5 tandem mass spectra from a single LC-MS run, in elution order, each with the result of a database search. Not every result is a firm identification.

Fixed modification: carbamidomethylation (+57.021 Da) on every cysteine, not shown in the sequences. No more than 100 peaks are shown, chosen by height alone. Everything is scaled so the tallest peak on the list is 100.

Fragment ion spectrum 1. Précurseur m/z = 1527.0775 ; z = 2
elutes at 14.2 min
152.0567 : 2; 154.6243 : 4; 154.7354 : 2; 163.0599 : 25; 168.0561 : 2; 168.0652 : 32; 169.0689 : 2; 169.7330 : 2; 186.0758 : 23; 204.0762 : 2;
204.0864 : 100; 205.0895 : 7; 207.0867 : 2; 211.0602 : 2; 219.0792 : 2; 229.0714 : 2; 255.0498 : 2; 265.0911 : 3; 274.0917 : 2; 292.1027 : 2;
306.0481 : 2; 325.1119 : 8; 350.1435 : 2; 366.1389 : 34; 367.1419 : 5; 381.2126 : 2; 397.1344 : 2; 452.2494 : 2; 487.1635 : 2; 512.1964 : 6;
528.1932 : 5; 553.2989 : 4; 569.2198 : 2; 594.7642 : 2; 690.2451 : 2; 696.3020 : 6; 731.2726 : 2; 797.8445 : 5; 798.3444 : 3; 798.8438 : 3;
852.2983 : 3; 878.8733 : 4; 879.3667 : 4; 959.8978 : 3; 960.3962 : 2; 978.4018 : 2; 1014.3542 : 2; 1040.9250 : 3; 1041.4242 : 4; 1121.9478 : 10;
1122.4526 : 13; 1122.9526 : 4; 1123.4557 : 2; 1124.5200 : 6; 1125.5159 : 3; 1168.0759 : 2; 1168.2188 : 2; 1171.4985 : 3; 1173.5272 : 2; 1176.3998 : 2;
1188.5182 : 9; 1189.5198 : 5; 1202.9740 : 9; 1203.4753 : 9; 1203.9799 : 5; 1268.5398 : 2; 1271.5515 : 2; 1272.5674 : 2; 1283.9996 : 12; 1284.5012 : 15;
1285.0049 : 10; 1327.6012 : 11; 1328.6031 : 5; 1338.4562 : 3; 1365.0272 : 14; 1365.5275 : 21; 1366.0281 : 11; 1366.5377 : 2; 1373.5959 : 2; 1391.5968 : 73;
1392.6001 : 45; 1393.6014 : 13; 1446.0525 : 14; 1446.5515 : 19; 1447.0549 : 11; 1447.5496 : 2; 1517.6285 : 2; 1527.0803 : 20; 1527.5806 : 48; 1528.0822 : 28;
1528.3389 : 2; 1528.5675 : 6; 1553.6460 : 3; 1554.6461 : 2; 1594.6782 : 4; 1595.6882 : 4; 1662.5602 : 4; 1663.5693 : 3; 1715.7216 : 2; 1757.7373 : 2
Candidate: AM(ox)SSNETAAYK carrying about 1865 Da of N-glycan of unsettled composition
Posterior probability: 0.90
Next best: none
Peak annotations:
381.21  y3+
452.25  y4+
553.30  y5+
219.08  b2+
168.07  ox HexNAc-2H2O
186.08  ox HexNAc-H2O
204.09  ox HexNAc
366.14  ox HexHexNAc
528.19  ox Hex2HexNAc
594.76  Y0++
696.30  Y1++
797.84  Y2++
878.87  Y3++
959.90  Y4++
1040.93  Y5++
1188.52  Y0+
1391.60  Y1+
1594.68  Y2+
1527.08  precursor++
169.07  ox HexNAc-2H2O isotope
205.09  ox HexNAc isotope
367.14  ox HexHexNAc isotope
798.34  Y2++ isotope
798.84  Y2++ 2nd isotope
960.40  Y4++ isotope
1041.42  Y5++ isotope
1189.52  Y0+ isotope
1392.60  Y1+ isotope
1393.60  Y1+ 2nd isotope
1527.58  precursor++ isotope
1528.08  precursor++ 2nd isotope
1595.69  Y2+ isotope

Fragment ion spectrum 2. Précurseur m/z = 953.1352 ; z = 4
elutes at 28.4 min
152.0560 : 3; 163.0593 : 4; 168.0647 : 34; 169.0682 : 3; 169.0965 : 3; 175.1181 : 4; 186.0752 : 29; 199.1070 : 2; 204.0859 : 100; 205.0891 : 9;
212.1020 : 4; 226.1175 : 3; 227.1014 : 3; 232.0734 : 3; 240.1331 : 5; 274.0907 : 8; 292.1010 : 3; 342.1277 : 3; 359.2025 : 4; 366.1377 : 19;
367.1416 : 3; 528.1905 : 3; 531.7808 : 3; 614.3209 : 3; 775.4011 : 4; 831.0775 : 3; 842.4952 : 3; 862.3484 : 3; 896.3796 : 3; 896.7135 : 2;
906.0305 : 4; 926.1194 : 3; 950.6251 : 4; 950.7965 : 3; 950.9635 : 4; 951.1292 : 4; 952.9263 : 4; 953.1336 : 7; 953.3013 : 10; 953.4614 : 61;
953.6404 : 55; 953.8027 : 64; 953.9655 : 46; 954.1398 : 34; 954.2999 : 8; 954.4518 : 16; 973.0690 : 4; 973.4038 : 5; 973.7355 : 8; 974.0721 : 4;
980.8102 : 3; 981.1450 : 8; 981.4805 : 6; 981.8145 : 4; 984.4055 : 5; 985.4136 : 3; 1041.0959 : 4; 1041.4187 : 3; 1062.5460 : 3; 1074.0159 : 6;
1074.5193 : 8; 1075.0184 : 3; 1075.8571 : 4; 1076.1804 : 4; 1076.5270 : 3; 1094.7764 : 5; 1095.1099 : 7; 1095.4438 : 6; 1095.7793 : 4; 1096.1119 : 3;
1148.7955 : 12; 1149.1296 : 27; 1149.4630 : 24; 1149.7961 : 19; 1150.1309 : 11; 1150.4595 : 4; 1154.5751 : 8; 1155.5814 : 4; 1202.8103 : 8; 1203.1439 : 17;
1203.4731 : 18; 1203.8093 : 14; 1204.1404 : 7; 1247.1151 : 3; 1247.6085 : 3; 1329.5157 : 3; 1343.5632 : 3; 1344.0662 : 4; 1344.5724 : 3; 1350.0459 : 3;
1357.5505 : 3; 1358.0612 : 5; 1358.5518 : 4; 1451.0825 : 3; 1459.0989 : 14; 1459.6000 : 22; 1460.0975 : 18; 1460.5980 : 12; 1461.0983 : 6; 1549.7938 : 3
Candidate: CAPNFWNLTSGHGCQPCACHPSR carrying about 1095 Da of N-glycan of unsettled composition
Posterior probability: 0.90
Next best: none
Peak annotations:
175.12  y1+
359.20  y3+
984.41  y8+
1329.52  y11+
232.07  b2+
168.06  ox HexNAc-2H2O
186.08  ox HexNAc-H2O
204.09  ox HexNAc
366.14  ox HexHexNAc
528.19  ox Hex2HexNAc
973.07  Y1+++
1094.78  Y3+++
1148.80  Y4+++
1202.81  Y5+++
1357.55  Y0++
1459.10  Y1++
953.13  precursor++++
169.10  int. AP
212.10  int. PN
226.12  int. QP
169.07  ox HexNAc-2H2O isotope
205.09  ox HexNAc isotope
367.14  ox HexHexNAc isotope
973.40  Y1+++ isotope
973.74  Y1+++ 2nd isotope
974.07  Y1+++ 3rd isotope
985.41  y8+ isotope
1095.11  Y3+++ isotope
1095.44  Y3+++ 2nd isotope
1095.78  Y3+++ 3rd isotope
1149.13  Y4+++ isotope
1149.46  Y4+++ 2nd isotope
1149.80  Y4+++ 3rd isotope
1203.14  Y5+++ isotope
1203.47  Y5+++ 2nd isotope
1203.81  Y5+++ 3rd isotope
1358.06  Y0++ isotope
1358.55  Y0++ 2nd isotope
1459.60  Y1++ isotope
1460.10  Y1++ 2nd isotope
1460.60  Y1++ 3rd isotope

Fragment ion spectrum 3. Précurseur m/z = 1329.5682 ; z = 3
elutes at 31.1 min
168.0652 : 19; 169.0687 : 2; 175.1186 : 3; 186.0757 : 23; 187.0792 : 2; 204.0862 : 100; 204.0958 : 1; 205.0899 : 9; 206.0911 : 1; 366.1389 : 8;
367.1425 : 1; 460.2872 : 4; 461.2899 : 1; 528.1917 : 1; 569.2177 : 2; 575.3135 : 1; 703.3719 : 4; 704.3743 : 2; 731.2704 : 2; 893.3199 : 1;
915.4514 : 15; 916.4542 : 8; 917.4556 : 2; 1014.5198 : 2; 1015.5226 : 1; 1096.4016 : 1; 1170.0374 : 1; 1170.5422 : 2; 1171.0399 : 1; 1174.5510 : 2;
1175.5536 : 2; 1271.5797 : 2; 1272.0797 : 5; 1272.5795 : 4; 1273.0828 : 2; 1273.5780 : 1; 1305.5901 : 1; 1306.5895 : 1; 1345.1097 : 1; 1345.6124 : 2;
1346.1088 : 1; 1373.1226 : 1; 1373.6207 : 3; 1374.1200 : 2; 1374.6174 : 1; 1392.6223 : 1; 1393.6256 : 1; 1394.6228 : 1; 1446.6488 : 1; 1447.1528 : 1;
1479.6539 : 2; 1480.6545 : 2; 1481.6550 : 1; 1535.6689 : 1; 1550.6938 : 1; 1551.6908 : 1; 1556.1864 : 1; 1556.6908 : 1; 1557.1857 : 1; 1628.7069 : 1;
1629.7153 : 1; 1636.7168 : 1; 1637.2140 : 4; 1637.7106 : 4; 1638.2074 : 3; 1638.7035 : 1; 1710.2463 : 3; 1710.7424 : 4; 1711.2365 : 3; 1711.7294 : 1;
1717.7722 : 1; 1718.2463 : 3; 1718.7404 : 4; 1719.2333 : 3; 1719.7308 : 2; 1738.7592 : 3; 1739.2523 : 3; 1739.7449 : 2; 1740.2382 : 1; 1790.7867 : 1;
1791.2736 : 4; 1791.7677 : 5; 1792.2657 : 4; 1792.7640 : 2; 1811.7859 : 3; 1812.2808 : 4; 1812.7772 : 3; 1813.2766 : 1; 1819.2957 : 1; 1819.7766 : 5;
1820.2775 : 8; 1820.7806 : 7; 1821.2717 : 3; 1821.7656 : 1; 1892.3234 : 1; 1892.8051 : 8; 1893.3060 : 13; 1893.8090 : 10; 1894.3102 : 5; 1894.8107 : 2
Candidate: GLTFQQNASSMCVPDQDTAIR, glycosylated (about 1648 Da of glycan, composition uncertain)
Posterior probability: 0.90
Next best: none
Peak annotations:
175.12  y1+
460.29  y4+
703.37  y6+
915.45  y8+
1014.52  y9+
1174.55  y10+
1305.59  y11+
1392.62  y12+
1479.65  y13+
1636.72  b15+
168.07  ox HexNAc-2H2O
186.08  ox HexNAc-H2O
204.09  ox HexNAc
366.14  ox HexHexNAc
528.19  ox Hex2HexNAc
1170.04  Y0++
1271.58  Y1++
1373.12  Y2++
169.07  ox HexNAc-2H2O isotope
187.08  ox HexNAc-H2O isotope
205.09  ox HexNAc isotope
206.09  ox HexNAc 2nd isotope
367.14  ox HexHexNAc isotope
461.29  y4+ isotope
704.37  y6+ isotope
916.45  y8+ isotope
917.46  y8+ 2nd isotope
1015.52  y9+ isotope
1170.54  Y0++ isotope
1171.04  Y0++ 2nd isotope
1175.55  y10+ isotope
1272.08  Y1++ isotope
1272.58  Y1++ 2nd isotope
1273.08  Y1++ 3rd isotope
1306.59  y11+ isotope
1373.62  Y2++ isotope
1374.12  Y2++ 2nd isotope
1374.62  Y2++ 3rd isotope
1393.63  y12+ isotope
1394.62  y12+ 2nd isotope
1480.65  y13+ isotope
1481.66  y13+ 2nd isotope

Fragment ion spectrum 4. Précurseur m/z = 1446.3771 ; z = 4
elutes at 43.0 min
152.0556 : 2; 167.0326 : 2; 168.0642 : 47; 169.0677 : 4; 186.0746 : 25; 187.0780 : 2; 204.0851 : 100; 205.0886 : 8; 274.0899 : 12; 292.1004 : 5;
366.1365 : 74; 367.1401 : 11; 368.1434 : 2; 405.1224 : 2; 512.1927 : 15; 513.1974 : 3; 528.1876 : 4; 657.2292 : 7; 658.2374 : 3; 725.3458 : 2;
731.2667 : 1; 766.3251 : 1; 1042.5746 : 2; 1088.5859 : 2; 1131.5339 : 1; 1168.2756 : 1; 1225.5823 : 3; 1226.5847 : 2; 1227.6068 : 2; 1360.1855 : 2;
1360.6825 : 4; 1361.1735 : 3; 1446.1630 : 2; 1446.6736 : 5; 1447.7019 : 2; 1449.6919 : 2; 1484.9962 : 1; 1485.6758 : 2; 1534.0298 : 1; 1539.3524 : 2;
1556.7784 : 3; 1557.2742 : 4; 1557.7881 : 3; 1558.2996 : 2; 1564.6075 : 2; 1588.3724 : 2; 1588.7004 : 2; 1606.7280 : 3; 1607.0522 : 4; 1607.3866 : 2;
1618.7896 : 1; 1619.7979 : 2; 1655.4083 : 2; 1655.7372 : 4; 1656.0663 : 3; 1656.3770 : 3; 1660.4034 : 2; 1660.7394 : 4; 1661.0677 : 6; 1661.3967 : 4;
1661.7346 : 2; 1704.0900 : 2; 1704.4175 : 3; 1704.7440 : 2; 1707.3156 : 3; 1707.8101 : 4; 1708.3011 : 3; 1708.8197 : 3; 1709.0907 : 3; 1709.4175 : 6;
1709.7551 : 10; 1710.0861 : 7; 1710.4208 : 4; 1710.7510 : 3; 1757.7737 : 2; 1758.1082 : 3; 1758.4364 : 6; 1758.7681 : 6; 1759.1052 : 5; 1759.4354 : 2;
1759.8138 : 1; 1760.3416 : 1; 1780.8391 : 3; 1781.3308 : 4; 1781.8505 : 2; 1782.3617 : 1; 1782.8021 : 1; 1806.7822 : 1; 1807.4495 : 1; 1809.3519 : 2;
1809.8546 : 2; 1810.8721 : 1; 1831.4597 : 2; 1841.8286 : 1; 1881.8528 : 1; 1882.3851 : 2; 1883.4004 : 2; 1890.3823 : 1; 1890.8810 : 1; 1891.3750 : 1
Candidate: unassigned

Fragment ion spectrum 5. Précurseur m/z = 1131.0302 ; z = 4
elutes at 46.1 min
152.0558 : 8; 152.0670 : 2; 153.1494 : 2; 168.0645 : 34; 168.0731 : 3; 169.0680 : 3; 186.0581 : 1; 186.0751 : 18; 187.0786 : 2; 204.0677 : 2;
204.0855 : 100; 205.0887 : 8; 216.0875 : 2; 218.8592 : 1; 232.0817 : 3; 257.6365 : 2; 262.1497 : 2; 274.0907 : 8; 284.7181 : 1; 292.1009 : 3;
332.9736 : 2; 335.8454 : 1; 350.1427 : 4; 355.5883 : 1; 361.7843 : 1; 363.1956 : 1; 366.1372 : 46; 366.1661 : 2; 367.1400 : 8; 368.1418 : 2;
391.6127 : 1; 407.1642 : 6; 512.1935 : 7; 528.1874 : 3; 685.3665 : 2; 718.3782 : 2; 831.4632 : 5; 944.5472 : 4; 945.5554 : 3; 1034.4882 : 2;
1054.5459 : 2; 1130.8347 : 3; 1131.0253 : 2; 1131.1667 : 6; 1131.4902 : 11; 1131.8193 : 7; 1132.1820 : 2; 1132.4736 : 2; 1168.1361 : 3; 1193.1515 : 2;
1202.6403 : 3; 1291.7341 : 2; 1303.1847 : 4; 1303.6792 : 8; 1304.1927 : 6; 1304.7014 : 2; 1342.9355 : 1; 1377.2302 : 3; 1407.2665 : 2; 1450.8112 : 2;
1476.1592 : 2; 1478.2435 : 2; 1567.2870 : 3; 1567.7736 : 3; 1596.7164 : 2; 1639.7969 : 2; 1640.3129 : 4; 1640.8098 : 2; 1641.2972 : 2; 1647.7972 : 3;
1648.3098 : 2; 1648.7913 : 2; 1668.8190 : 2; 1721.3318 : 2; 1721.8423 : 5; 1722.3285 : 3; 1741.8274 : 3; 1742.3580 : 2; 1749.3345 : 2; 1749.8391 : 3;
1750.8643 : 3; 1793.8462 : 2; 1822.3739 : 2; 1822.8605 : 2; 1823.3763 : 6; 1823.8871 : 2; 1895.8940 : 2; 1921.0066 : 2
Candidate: LSLLEEPGNGTFTVILNQLTSR, glycosylated (about 2118 Da of glycan, composition uncertain), taking the precursor as the M+1 isotope peak
Posterior probability: 0.90
Next best: none
Peak annotations:
262.15  y2+
363.20  y3+
718.38  y6+
831.46  y7+
944.55  y8+
1291.73  y11+
685.37  b6+
168.06  ox HexNAc-2H2O
186.08  ox HexNAc-H2O
204.09  ox HexNAc
366.14  ox HexHexNAc
512.19  ox HexHexNAcFuc
528.19  ox Hex2HexNAc
1303.18  Y1++
1647.80  Y5++
169.07  ox HexNAc-2H2O isotope
187.08  ox HexNAc-H2O isotope
205.09  ox HexNAc isotope
367.14  ox HexHexNAc isotope
368.14  ox HexHexNAc 2nd isotope
945.56  y8+ isotope
1303.68  Y1++ isotope
1648.31  Y5++ isotope

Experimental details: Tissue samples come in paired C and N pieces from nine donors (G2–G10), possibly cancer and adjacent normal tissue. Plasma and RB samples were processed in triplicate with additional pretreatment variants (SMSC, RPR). Enzymatic digestion was performed using trypsin. Ions fragmented via HCD.